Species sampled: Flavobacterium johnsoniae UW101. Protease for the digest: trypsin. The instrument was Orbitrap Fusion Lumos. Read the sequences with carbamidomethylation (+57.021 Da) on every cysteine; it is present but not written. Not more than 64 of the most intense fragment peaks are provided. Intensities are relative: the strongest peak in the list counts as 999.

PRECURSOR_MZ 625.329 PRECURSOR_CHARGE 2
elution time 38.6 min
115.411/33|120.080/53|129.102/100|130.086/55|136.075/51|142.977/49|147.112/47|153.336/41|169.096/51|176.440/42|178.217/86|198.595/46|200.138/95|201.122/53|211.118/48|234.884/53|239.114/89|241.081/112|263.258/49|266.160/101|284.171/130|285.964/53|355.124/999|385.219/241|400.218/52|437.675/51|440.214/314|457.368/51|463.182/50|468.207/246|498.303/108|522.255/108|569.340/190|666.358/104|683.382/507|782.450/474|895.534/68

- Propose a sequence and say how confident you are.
  [Gln->pyro-Glu]-QENLVNAITHK
Match confidence: 0.99

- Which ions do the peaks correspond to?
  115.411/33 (?)|120.080/53 (?)|129.102/100 (y1-H2O)|130.086/55 (y1-NH3)|136.075/51 (?)|142.977/49 (?)|147.112/47 (y1)|153.336/41 (?)|169.096/51 (?)|176.440/42 (?)|178.217/86 (?)|198.595/46 (?)|200.138/95 (?)|201.122/53 (?)|211.118/48 (int TH-CO)|234.884/53 (?)|239.114/89 (int TH)|241.081/112 (b2)|263.258/49 (?)|266.160/101 (y2-H2O)|284.171/130 (y2)|285.964/53 (?)|355.124/999 (b3)|385.219/241 (y3)|400.218/52 (int NAIT)|437.675/51 (?)|440.214/314 (a4)|457.368/51 (?)|463.182/50 (?)|468.207/246 (b4)|498.303/108 (y4)|522.255/108 (?)|569.340/190 (y5)|666.358/104 (y6-NH3)|683.382/507 (y6)|782.450/474 (y7)|895.534/68 (y8)

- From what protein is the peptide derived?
  Putative cysteine ligase BshC (bshC, A5F9Z4), residues 398 to 408.

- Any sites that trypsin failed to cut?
  None were missed.